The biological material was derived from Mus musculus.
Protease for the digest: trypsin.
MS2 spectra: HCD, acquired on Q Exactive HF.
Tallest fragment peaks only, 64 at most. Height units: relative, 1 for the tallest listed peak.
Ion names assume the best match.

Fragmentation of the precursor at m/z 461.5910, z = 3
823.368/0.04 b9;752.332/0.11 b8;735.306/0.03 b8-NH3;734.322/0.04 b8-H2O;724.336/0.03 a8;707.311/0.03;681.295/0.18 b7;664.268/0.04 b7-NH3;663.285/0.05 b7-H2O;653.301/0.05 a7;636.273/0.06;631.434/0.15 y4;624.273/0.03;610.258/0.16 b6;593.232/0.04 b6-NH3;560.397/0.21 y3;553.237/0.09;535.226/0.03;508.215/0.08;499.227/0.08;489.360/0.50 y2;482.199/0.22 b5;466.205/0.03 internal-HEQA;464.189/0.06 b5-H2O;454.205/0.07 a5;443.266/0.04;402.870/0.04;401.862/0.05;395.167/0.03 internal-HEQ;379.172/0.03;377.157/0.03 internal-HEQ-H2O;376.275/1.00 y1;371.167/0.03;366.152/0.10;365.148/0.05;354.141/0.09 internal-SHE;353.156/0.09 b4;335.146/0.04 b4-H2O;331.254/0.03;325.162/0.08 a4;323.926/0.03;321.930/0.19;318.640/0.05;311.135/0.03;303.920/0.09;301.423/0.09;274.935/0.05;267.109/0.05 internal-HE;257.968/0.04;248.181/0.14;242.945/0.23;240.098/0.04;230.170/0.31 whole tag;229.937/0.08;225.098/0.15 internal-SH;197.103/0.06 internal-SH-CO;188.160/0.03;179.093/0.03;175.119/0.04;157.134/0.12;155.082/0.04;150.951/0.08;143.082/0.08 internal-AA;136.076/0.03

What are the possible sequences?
{"GASHEQAAAALK[+229.1629]": 0.99}